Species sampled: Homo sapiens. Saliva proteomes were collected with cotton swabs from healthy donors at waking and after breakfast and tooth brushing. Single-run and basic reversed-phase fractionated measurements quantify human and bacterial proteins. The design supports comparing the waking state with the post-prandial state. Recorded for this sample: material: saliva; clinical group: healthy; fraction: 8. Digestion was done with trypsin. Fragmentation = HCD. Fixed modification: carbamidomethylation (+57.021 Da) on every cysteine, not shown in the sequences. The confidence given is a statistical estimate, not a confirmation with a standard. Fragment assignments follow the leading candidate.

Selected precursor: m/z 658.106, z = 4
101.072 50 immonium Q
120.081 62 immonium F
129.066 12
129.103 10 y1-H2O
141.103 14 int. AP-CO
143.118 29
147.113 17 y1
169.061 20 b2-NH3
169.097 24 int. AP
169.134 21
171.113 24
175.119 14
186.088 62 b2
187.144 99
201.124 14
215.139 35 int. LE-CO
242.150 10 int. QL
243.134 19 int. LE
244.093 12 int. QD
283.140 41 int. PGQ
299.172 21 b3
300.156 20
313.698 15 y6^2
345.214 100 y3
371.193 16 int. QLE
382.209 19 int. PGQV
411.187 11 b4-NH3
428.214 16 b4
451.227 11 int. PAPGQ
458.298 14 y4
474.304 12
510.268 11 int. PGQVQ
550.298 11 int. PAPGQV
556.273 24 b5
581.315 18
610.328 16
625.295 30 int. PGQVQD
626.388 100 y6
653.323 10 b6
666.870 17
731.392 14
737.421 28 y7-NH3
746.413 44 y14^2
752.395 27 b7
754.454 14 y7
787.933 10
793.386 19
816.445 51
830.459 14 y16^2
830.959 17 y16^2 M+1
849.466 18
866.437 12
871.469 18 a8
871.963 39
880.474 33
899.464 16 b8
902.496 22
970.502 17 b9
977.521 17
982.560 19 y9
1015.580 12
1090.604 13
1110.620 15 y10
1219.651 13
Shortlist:
1) GQLEQPVFAPAPGQVQDIQPALPTK [99%]
Molecular formula: C119H189N31O36
Protein match: Involucrin (IVL, P07476)
Protein's organism: Homo sapiens
Precursor neutral mass: 2628.395 Da